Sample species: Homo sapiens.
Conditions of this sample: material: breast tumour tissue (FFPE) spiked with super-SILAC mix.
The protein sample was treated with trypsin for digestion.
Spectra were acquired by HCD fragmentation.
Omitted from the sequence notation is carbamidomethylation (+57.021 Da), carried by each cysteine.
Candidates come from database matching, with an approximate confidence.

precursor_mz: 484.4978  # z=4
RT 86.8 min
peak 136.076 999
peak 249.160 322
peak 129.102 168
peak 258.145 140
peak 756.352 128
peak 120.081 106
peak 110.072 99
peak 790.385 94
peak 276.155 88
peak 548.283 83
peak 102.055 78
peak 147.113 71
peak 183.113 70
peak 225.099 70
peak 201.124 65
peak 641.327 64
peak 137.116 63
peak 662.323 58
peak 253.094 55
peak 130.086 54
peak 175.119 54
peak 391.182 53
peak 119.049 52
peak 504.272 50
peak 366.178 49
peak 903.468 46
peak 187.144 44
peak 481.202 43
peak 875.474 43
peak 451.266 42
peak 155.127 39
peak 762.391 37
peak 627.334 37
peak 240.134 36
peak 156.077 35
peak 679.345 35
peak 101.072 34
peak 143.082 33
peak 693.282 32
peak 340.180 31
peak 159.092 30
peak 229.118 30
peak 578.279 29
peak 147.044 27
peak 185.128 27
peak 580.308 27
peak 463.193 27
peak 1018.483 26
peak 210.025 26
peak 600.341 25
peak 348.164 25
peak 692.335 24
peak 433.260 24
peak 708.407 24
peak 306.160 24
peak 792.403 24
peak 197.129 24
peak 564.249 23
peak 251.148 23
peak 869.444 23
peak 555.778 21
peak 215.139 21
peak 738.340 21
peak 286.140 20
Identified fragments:
147.113: y1 +K
276.155: y2 +E
391.182: y3 +D
504.272: y4 +I
641.327: y5 +H
756.352: y6 +D
869.444: y7 +I
129.102: y1-18
130.086: y1-17
258.145: y2-18
738.340: y6-18
249.160: a2
201.124: internal ID-28
225.099: internal DH-28
229.118: internal ID
251.148: internal HI
253.094: internal DH
366.178: internal IDH
481.202: internal DHID
548.283: internal YLRN[+0.9840]
101.072: imm(Q)
102.055: imm(E)
110.072: imm(H)
136.076: imm(Y)
Sequence: YLYLRN[+0.9840]NQIDHIDEK (weak); YLYLRNN[+0.9840]QIDHIDEK (very weak); YLYLRNNQ[+0.9840]IDHIDEK (very weak)
The fragments leave the site open.
Protein: Lumican (LUM, P51884)
Protein's organism: Homo sapiens
Measured neutral mass: 1933.962 Da